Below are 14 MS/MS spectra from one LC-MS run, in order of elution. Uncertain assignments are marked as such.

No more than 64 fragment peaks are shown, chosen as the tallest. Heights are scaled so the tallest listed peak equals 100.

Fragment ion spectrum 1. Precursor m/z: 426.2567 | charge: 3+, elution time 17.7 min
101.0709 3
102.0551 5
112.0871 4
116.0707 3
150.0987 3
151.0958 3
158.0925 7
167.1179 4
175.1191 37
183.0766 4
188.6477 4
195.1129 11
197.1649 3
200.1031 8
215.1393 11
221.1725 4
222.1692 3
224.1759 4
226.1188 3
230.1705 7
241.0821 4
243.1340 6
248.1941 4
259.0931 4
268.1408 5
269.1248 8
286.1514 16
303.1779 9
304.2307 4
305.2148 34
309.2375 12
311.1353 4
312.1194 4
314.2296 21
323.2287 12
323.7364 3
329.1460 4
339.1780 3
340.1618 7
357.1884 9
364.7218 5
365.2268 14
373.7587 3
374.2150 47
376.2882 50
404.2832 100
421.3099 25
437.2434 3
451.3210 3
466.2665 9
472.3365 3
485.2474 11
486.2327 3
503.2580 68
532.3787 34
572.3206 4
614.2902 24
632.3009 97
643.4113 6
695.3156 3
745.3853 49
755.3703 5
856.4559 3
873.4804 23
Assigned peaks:
| m/z | ion |
|---|---|
| 175.1191 | y1 +R |
| 303.1779 | y2 +Q |
| 374.2150 | y3 +A |
| 503.2580 | y4 +E |
| 632.3009 | y5 +E |
| 745.3853 | y6 +L |
| 532.3787 | b2 +VK[TMTpro] |
| 158.0925 | y1-NH3 |
| 286.1514 | y2-NH3 |
| 357.1884 | y3-NH3 |
| 485.2474 | y4-H2O |
| 486.2327 | y4-NH3 |
| 614.2902 | y5-H2O |
| 314.2296 | b3-H2O^2 |
| 200.1031 | int AQ |
| 215.1393 | int LE-CO |
| 241.0821 | int EE-H2O |
| 243.1340 | int LE |
| 259.0931 | int EE |
| 311.1353 | int EAQ-H2O |
| 329.1460 | int EAQ |
| 101.0709 | immonium Q |
| 102.0551 | immonium E |
| 112.0871 | immonium R-NH3 |
| 305.2148 | whole tag |
Proposed sequence: VK[TMTpro]LEEAQR
Estimated confidence: 99%
Other possibilities: none
Taxon: Mus musculus

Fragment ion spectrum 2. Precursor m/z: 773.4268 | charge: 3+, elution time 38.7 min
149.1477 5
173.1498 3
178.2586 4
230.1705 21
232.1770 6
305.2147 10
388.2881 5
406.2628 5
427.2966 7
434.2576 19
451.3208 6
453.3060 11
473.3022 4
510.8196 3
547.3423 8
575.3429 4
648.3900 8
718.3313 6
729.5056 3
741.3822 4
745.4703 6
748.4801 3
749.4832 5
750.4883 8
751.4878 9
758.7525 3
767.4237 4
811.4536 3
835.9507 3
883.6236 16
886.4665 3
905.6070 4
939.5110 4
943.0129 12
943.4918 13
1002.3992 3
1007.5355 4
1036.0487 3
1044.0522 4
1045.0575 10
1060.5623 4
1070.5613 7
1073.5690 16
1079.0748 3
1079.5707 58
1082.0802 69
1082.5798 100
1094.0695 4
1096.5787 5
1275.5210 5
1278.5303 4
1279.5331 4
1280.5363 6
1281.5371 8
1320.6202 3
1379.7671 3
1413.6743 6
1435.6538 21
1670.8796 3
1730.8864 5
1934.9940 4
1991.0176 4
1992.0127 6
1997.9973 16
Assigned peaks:
| m/z | ion |
|---|---|
| 451.3208 | y1 +K[TMTpro] |
| 883.6236 | y2 +K[TMTpro] |
| 575.3429 | y4^2 +E[Cation:Na]D |
| 1379.7671 | y6 +TE |
| 1670.8796 | y8 +YQ |
| 835.9507 | y8^2 |
| 886.4665 | y9^2 +T |
| 943.0129 | y10^2 +L |
| 434.2576 | b1 +[TMTpro]-E |
| 547.3423 | b2 +L |
| 648.3900 | b3 +T |
| 811.4536 | b4 +Y |
| 939.5110 | b5 +Q |
| 1320.6202 | b8 +TEE[Cation:Na] |
| 1435.6538 | b9 +D |
| 406.2628 | a1 |
| 767.4237 | parent-H2O^3 |
| 305.2147 | whole tag |
Proposed sequence: [TMTpro]-ELTYQTEEDK[TMTpro]K[TMTpro] plus a sodium ion in place of a proton (+21.982 Da), site not determined
Estimated confidence: 90%
Other possibilities: none
Taxon: Mus musculus

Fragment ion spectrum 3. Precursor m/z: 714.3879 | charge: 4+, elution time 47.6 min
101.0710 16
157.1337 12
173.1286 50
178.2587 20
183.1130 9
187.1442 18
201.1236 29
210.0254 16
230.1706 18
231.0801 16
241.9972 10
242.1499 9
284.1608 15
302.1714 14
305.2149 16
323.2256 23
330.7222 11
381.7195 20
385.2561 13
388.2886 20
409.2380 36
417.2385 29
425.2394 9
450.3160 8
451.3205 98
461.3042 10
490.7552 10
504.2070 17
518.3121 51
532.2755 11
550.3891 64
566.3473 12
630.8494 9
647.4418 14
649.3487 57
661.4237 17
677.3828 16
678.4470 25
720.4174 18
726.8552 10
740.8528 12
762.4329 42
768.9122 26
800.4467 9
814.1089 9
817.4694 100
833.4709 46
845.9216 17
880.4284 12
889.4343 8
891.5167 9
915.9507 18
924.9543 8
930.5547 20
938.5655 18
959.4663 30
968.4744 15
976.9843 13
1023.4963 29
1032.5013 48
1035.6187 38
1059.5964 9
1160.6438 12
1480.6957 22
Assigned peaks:
| m/z | ion |
|---|---|
| 451.3205 | y1 +K[TMTpro] |
| 550.3891 | y2 +V |
| 678.4470 | y3 +Q |
| 1480.6957 | b13 |
| 740.8528 | b13^2 |
| 845.9216 | b15^2 +PL |
| 889.4343 | b16^2 +S |
| 924.9543 | b17^2 +A |
| 968.4744 | b18^2 +S |
| 1032.5013 | b19^2 +Q |
| 661.4237 | y3-NH3 |
| 880.4284 | b16-H2O^2 |
| 915.9507 | b17-H2O^2 |
| 959.4663 | b18-H2O^2 |
| 1023.4963 | b19-H2O^2 |
| 157.1337 | a2 |
| 101.0710 | immonium Q |
| 305.2149 | whole tag |
Proposed sequence: ALC[Carbamidomethyl]AEADRLQQSHPLSASQIQVK[TMTpro]
Estimated confidence: 90%
Other possibilities: none
Taxon: Mus musculus

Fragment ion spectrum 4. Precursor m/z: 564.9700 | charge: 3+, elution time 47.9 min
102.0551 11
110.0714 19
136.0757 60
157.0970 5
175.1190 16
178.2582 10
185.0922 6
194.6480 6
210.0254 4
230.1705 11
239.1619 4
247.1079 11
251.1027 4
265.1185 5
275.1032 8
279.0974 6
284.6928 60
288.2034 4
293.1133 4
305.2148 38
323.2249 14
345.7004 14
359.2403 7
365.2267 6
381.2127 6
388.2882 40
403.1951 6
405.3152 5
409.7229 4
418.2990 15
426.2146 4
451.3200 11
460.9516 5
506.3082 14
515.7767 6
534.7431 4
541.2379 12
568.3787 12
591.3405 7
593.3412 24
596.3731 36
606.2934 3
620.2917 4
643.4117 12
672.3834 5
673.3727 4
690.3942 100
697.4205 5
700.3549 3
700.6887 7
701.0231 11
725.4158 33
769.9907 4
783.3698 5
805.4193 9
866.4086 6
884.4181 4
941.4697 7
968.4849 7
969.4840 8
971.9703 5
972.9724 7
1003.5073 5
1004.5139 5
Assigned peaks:
| m/z | ion |
|---|---|
| 175.1190 | y1 +R |
| 288.2034 | y2 +I |
| 359.2403 | y3 +A |
| 506.3082 | y4 +F |
| 593.3412 | y5 +S |
| 690.3942 | y6 +P |
| 345.7004 | y6^2 |
| 805.4193 | y7 +D |
| 968.4849 | y8 +Y |
| 596.3731 | b2 +K[TMTpro]Y |
| 725.4158 | b3 +E |
| 1003.5073 | b5 +YD |
| 672.3834 | y6-H2O |
| 673.3727 | y6-NH3 |
| 405.3152 | a1 |
| 568.3787 | a2 |
| 697.4205 | a3 |
| 157.0970 | int PS-CO |
| 185.0922 | int PS |
| 251.1027 | int YD-CO |
| 265.1185 | int YE-CO |
| 275.1032 | int YE-H2O |
| 279.0974 | int YD |
| 293.1133 | int YE |
| 403.1951 | int PSFA |
| 102.0551 | immonium E |
| 136.0757 | immonium Y |
| 305.2148 | whole tag |
| 969.4840 | y8+i |
| 1004.5139 | b5+i |
Proposed sequence: K[TMTpro]YEYDPSFAIR
Estimated confidence: 99%
Other possibilities: none

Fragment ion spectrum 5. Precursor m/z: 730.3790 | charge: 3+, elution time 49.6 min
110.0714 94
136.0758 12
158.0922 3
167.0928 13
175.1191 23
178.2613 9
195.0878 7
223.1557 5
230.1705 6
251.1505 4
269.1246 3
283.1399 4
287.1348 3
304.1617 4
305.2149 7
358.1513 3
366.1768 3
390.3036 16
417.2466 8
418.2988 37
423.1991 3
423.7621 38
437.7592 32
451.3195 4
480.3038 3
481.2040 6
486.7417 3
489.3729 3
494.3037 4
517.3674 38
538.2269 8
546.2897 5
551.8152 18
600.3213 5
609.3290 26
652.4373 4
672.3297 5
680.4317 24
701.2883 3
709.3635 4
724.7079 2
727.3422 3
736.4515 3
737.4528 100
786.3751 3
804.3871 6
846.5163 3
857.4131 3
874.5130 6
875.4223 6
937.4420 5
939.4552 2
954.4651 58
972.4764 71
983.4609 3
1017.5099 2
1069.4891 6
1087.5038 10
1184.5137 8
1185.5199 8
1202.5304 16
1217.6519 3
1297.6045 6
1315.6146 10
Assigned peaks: nothing assigned
Proposed sequence: not identified

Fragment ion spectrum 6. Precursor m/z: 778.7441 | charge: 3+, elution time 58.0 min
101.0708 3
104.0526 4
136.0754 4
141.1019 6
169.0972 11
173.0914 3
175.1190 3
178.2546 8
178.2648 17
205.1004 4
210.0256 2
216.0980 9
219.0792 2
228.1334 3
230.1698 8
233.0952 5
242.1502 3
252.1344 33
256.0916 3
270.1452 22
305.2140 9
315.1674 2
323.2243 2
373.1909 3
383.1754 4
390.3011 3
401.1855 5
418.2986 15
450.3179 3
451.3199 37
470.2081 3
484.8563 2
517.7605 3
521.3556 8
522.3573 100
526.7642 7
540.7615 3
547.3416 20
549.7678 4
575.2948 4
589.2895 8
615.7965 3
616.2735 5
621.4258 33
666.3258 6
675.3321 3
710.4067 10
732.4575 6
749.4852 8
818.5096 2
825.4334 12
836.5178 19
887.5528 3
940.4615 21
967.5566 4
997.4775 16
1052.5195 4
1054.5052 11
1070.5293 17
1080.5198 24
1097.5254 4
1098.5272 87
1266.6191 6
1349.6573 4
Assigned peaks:
| m/z | ion |
|---|---|
| 451.3199 | y1 +K[TMTpro] |
| 522.3573 | y2 +A |
| 621.4258 | y3 +V |
| 749.4852 | y4 +Q |
| 836.5178 | y5 +S |
| 967.5566 | y6 +M |
| 418.2986 | b1 +[TMTpro]-L |
| 547.3416 | b2 +E |
| 710.4067 | b3 +Y |
| 825.4334 | b4 +D |
| 940.4615 | b5 +D |
| 997.4775 | b6 +G |
| 1098.5272 | b7 +T |
| 1266.6191 | b9 +PA |
| 732.4575 | y4-NH3 |
| 818.5096 | y5-H2O |
| 1080.5198 | b7-H2O |
| 1349.6573 | b10-H2O |
| 390.3011 | a1 |
| 1070.5293 | a7 |
| 141.1019 | int PA-CO |
| 169.0972 | int PA |
| 173.0914 | int AT |
| 205.1004 | int TM-CO |
| 216.0980 | int SQ |
| 219.0792 | int MS |
| 228.1334 | int QV |
| 233.0952 | int TM |
| 252.1344 | int TPA-H2O |
| 270.1452 | int TPA |
| 315.1674 | int SQV |
| 401.1855 | int PATM |
| 616.2735 | int PATMSQ |
| 101.0708 | immonium Q |
| 104.0526 | immonium M |
| 136.0754 | immonium Y |
| 305.2140 | whole tag |
Proposed sequence: [TMTpro]-LEYDDGTPATMSQVAK[TMTpro]
Estimated confidence: 99%
Other possibilities: none
Taxon: Mus musculus

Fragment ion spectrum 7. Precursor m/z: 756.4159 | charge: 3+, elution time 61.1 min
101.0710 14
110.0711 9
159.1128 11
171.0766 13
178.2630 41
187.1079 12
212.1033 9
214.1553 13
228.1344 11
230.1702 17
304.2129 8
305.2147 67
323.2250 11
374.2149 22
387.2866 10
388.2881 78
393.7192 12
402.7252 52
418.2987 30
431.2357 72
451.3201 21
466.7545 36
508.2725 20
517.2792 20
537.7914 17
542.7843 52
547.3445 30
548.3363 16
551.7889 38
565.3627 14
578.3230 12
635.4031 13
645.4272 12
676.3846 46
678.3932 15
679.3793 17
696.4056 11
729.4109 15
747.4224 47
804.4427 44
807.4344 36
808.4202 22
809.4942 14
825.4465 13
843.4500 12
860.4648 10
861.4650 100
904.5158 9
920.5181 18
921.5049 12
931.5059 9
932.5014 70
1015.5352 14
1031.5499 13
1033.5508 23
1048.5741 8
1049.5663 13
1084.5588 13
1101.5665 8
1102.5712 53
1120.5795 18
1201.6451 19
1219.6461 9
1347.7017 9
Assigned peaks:
| m/z | ion |
|---|---|
| 451.3201 | y1 +K[TMTpro] |
| 565.3627 | y2 +N |
| 696.4056 | y3 +M |
| 807.4344 | y4 +E[Dehydrated] |
| 920.5181 | y5 +I |
| 1048.5741 | y6 +Q |
| 418.2987 | b1 +[TMTpro]-L |
| 547.3445 | b2 +E |
| 676.3846 | b3 +E |
| 747.4224 | b4 +A |
| 804.4427 | b5 +G |
| 861.4650 | b6 +G |
| 932.5014 | b7 +A |
| 1033.5508 | b8 +T |
| 1120.5795 | b9 +S |
| 1219.6461 | b10 +V |
| 1347.7017 | b11 +Q |
| 548.3363 | y2-NH3 |
| 678.3932 | y3-H2O |
| 679.3793 | y3-NH3 |
| 1031.5499 | y6-NH3 |
| 729.4109 | b4-H2O |
| 843.4500 | b6-H2O |
| 1015.5352 | b8-H2O |
| 1102.5712 | b9-H2O |
| 1201.6451 | b10-H2O |
| 159.1128 | int SV-CO |
| 187.1079 | int SV |
| 228.1344 | int VQ |
| 101.0710 | immonium Q |
| 305.2147 | whole tag |
Proposed sequence: [TMTpro]-LEEAGGATSVQIE[Dehydrated]MNK[TMTpro]
Estimated confidence: 65%
Other possibilities: [TMTpro]-LEEAGGATS[Dehydrated]VQIEMNK[TMTpro] (confidence 20%)

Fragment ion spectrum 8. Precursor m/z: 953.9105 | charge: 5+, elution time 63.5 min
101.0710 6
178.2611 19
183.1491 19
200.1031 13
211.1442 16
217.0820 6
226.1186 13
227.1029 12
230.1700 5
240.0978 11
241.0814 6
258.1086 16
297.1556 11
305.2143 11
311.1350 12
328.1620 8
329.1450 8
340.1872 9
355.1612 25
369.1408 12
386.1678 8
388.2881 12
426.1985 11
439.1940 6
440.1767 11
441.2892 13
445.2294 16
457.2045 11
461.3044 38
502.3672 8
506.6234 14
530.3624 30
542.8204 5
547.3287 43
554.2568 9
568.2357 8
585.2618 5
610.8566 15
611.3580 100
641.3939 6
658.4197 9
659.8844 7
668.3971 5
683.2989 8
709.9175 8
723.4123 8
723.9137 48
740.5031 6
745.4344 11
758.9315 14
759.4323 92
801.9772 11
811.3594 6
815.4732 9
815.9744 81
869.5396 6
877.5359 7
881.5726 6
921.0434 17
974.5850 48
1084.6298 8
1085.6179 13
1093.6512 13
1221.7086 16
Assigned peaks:
| m/z | ion |
|---|---|
| 445.2294 | y4 |
| 877.5359 | y5 +K[TMTpro] |
| 974.5850 | y6 +P |
| 881.5726 | b3 +[TMTpro]-K[TMTpro]GS |
| 441.2892 | b3^2 |
| 1093.6512 | b5 +PD |
| 547.3287 | b5^2 |
| 1221.7086 | b6 +Q |
| 611.3580 | b6^2 |
| 659.8844 | b7^2 +P |
| 723.9137 | b8^2 +Q |
| 759.4323 | b9^2 +A |
| 815.9744 | b10^2 +L |
| 921.0434 | b12^2 +PL |
| 217.0820 | y2-H2O |
| 1084.6298 | y7-H2O |
| 1085.6179 | y7-NH3 |
| 542.8204 | y7-H2O^2 |
| 183.1491 | int LP-CO |
| 200.1031 | int QA |
| 211.1442 | int LP |
| 226.1186 | int QP |
| 227.1029 | int PE |
| 240.0978 | int EQ-H2O |
| 258.1086 | int EQ |
| 297.1556 | int PQA |
| 311.1350 | int EQA-H2O |
| 328.1620 | int QAQ |
| 329.1450 | int EQA |
| 340.1872 | int LPE |
| 355.1612 | int PEQ |
| 386.1678 | int QEQ |
| 426.1985 | int PEQA |
| 457.2045 | int EQAQ |
| 502.3672 | int PK[TMTpro]-CO |
| 530.3624 | int PK[TMTpro] |
| 554.2568 | int PEQAQ |
| 658.4197 | int QPK[TMTpro] |
| 683.2989 | int PEQAQE |
| 740.5031 | int PK[TMTpro]PL |
| 869.5396 | int PK[TMTpro]PLE |
| 101.0710 | immonium Q |
| 305.2143 | whole tag |
Proposed sequence: [TMTpro]-K[TMTpro]GSPDQPQALPLPEQAQEQAQEQAQEQVQPK[TMTpro]PLES with an M+1 precursor
Estimated confidence: 30%
Other possibilities: [TMTpro]-K[TMTpro]GSPDQPQALPLPEQAQ[Deamidated]EQAQEQAQEQVQPK[TMTpro]PLES (confidence 10%); [TMTpro]-K[TMTpro]GSPDQPQALPLPEQAQEQAQ[Deamidated]EQAQEQVQPK[TMTpro]PLES (confidence 10%); [TMTpro]-K[TMTpro]GSPDQPQALPLPEQAQEQ[Deamidated]AQEQAQEQVQPK[TMTpro]PLES (confidence 10%)

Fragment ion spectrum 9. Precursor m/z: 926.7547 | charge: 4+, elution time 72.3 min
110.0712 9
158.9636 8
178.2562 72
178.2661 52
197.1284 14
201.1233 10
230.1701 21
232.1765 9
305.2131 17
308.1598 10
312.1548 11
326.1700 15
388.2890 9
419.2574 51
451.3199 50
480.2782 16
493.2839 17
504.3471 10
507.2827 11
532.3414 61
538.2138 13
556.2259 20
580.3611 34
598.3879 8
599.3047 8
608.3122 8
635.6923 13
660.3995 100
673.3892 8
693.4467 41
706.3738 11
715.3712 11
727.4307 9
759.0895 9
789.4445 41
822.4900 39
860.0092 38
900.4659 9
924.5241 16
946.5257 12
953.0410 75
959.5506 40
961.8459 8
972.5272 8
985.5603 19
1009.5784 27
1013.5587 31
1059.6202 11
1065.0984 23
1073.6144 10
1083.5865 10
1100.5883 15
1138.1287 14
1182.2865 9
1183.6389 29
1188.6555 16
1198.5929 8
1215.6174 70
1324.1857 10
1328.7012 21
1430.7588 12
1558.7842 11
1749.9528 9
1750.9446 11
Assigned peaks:
| m/z | ion |
|---|---|
| 451.3199 | y1 +K[TMTpro] |
| 580.3611 | y2 +E |
| 693.4467 | y3 +L |
| 822.4900 | y4 +E |
| 959.5506 | y5 +H |
| 480.2782 | y5^2 |
| 860.0092 | y10^2 |
| 924.5241 | y11^2 +E |
| 953.0410 | y12^2 +G |
| 635.6923 | y12^3 |
| 1009.5784 | y13^2 +L |
| 673.3892 | y13^3 |
| 1073.6144 | y14^2 +Q |
| 1138.1287 | y15^2 +E |
| 759.0895 | y15^3 |
| 1188.6555 | y16^2 +T |
| 972.5272 | y21^3 |
| 419.2574 | b1 +[TMTpro]-N |
| 532.3414 | b2 +L |
| 660.3995 | b3 +Q |
| 789.4445 | b4 +E |
| 900.4659 | b5 +E[Dehydrated] |
| 1013.5587 | b6 +I |
| 1100.5883 | b7 +S |
| 1215.6174 | b8 +D |
| 1328.7012 | b9 +L |
| 1558.7842 | b11 +TE |
| 1065.0984 | y14-NH3^2 |
| 1198.5929 | b8-NH3 |
| 504.3471 | a2 |
| 985.5603 | a6 |
| 201.1233 | int IS |
| 312.1548 | int E[Dehydrated]IS |
| 110.0712 | immonium H |
| 305.2131 | whole tag |
Proposed sequence: [TMTpro]-NLQEE[Dehydrated]ISDLTEQLGEGGK[TMTpro]NVHELEK[TMTpro]
Estimated confidence: 90%
Other possibilities: none
Taxon: Mus musculus

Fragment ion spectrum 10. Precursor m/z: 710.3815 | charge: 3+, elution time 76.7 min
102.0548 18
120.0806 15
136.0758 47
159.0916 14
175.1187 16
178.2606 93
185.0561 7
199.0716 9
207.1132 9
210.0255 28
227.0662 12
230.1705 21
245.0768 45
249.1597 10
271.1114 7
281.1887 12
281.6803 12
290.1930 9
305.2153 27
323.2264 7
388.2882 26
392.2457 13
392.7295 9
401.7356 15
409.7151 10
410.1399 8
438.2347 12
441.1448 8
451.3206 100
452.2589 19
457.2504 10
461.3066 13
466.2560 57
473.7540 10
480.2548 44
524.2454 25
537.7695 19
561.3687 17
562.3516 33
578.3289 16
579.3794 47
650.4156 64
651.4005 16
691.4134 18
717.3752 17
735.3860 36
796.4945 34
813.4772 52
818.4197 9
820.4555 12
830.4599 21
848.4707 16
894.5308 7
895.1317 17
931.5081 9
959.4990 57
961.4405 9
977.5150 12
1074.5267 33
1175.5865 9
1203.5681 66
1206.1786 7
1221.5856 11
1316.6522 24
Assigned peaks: nothing assigned
Proposed sequence: not identified

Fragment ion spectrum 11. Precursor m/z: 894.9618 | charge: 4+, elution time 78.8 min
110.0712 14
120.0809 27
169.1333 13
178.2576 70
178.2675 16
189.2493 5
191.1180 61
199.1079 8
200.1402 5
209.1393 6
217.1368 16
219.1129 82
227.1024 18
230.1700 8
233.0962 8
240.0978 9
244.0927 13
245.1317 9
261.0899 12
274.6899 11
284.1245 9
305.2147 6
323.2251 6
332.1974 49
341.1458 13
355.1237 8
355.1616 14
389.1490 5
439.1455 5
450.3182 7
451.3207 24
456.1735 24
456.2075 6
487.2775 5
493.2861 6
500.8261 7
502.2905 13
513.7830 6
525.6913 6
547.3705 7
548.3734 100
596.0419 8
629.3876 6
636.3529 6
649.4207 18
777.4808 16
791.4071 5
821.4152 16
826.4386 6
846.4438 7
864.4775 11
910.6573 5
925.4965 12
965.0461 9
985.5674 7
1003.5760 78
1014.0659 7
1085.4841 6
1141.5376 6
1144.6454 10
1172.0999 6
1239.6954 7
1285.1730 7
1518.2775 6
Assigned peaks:
| m/z | ion |
|---|---|
| 451.3207 | y1 +K[TMTpro] |
| 548.3734 | y2 +P |
| 274.6899 | y2^2 |
| 649.4207 | y3 +T |
| 777.4808 | y5 +GA |
| 1003.5760 | y7 +PE |
| 502.2905 | y7^2 |
| 1239.6954 | y9 +HV |
| 1014.0659 | y16^2 |
| 219.1129 | b2 +AF |
| 332.1974 | b3 +L |
| 985.5674 | y7-H2O |
| 493.2861 | y7-H2O^2 |
| 191.1180 | a2 |
| 199.1079 | int TP |
| 217.1368 | int LM-CO |
| 227.1024 | int PE |
| 233.0962 | int ME-CO |
| 244.0927 | int QD |
| 245.1317 | int LM |
| 261.0899 | int ME |
| 284.1245 | int PEG |
| 341.1458 | int QDP |
| 355.1616 | int PEGA |
| 389.1490 | int MEQ |
| 456.1735 | int DPEN |
| 456.2075 | int PEGAT |
| 487.2775 | int HLHV |
| 110.0712 | immonium H |
| 120.0809 | immonium F |
| 305.2147 | whole tag |
Proposed sequence: AFLMEQDPENDFLVTSHIHLHVPEGATPK[TMTpro]
Estimated confidence: 90%
Other possibilities: none
Taxon: Mus musculus

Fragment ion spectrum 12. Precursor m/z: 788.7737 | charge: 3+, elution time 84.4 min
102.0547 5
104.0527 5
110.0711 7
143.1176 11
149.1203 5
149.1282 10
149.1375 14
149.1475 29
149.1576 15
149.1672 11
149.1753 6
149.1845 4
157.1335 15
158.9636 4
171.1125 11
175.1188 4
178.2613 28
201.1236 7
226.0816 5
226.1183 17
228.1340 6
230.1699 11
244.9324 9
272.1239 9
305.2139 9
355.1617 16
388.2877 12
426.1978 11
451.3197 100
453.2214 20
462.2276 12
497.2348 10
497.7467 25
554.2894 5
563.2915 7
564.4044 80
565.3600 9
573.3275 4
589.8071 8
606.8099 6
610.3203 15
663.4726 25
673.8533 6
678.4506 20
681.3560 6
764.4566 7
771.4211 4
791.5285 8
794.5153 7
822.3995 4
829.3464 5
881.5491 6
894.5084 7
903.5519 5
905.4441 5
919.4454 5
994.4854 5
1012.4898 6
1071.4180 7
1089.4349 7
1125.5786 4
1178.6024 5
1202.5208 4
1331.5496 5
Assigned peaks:
| m/z | ion |
|---|---|
| 451.3197 | y1 +K[TMTpro] |
| 564.4044 | y2 +I |
| 663.4726 | y3 +V |
| 794.5153 | y4 +M |
| 881.5491 | y5 +S |
| 610.3203 | b6 |
| 681.3560 | b7 +A |
| 1125.5786 | b11 |
| 1178.6024 | b12-H2O |
| 157.1335 | a2 |
| 272.1239 | int EAA |
| 355.1617 | int PQE |
| 426.1978 | int PQEA |
| 497.2348 | int PQEAA |
| 102.0547 | immonium E |
| 104.0527 | immonium M |
| 305.2139 | whole tag |
Proposed sequence: ALPQEAAIETTAISSSMVIK[TMTpro]
Estimated confidence: 90%
Other possibilities: none
Taxon: Mus musculus

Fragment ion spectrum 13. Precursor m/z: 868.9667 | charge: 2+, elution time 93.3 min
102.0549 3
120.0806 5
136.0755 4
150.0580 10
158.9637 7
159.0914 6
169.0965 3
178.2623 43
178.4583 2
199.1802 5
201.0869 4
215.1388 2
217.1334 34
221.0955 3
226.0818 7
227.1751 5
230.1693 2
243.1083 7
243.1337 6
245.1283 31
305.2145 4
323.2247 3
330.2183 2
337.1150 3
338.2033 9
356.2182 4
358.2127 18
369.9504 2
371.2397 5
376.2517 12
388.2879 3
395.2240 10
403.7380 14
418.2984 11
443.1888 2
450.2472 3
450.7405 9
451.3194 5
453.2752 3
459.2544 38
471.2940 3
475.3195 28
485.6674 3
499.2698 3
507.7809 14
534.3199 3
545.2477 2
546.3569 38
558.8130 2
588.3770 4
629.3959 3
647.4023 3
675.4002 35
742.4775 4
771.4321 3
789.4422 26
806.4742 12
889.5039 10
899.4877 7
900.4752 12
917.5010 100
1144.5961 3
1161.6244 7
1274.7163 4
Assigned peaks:
| m/z | ion |
|---|---|
| 150.0580 | y1 +M |
| 221.0955 | y2 +A |
| 376.2517 | b1 +[TMTpro]-A |
| 475.3195 | b2 +V |
| 546.3569 | b3 +A |
| 675.4002 | b4 +E |
| 789.4422 | b5 +N |
| 917.5010 | b6 +Q |
| 1161.6244 | b8 +PF |
| 1274.7163 | b9 +L |
| 771.4321 | b5-H2O |
| 899.4877 | b6-H2O |
| 900.4752 | b6-NH3 |
| 1144.5961 | b8-NH3 |
| 647.4023 | a4 |
| 889.5039 | a6 |
| 199.1802 | int LI-CO |
| 201.0869 | int AE |
| 215.1388 | int IE-CO |
| 217.1334 | int PF-CO |
| 227.1751 | int LI |
| 243.1083 | int NQ |
| 243.1337 | int IE |
| 245.1283 | int PF |
| 356.2182 | int LIE |
| 358.2127 | int PFL |
| 443.1888 | int AENQ |
| 471.2940 | int PFLI |
| 102.0549 | immonium E |
| 120.0806 | immonium F |
| 305.2145 | whole tag |
Proposed sequence: [TMTpro]-AVAENQPFLIEAM
Estimated confidence: 99%
Other possibilities: none
Taxon: Mus musculus

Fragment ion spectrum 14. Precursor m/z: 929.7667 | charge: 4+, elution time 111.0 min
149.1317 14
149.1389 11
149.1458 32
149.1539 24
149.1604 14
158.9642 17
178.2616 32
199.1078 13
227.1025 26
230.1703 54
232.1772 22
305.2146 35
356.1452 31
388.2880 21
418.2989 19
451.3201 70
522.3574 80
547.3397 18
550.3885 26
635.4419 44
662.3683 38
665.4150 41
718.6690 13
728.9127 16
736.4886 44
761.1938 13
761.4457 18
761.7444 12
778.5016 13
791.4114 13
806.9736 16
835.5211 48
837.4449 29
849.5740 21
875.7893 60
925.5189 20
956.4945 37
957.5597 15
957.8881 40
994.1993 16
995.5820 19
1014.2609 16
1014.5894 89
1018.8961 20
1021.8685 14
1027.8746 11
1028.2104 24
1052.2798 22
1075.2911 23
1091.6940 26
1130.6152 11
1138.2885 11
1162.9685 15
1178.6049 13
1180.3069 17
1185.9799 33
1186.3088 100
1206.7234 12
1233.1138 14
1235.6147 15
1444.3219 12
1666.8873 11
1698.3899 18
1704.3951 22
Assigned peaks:
| m/z | ion |
|---|---|
| 451.3201 | y1 +K[TMTpro] |
| 522.3574 | y2 +A |
| 635.4419 | y3 +L |
| 736.4886 | y4 +T |
| 849.5740 | y5 +L |
| 1091.6940 | y7 +LE |
| 1206.7234 | y8 +D |
| 728.9127 | y10^2 +ID[Cation:Na] |
| 1018.8961 | y18^3 |
| 418.2989 | b1 +[TMTpro]-L |
| 547.3397 | b2 +E |
| 662.3683 | b3 +D |
| 791.4114 | b4 +E |
| 1130.6152 | b11^2 |
| 837.4449 | b13^3 +ID[Cation:Na] |
| 875.7893 | b14^3 +D |
| 956.4945 | b16^3 +LE |
| 994.1993 | b17^3 +L |
| 1027.8746 | b18^3 +T |
| 305.2146 | whole tag |
| 1028.2104 | b18^3+i |
Proposed sequence: [TMTpro]-LEDEC[Carbamidomethyl]SELK[TMTpro]K[TMTpro]DIDDLELTLAK[TMTpro] with a sodium ion in place of a proton (+21.982 Da); the site is not settled
Estimated confidence: 90%
Other possibilities: none

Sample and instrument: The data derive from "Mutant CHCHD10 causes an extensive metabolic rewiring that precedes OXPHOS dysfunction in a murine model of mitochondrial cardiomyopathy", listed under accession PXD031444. Sampled organism(s): Mus musculus. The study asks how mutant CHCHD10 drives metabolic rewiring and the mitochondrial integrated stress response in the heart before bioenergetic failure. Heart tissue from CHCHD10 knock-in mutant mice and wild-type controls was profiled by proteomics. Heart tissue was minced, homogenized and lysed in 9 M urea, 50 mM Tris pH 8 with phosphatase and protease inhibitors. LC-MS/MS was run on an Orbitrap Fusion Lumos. The sample: material: heart. The proteins were cleaved with trypsin. Instrument: Orbitrap Fusion Lumos, HCD.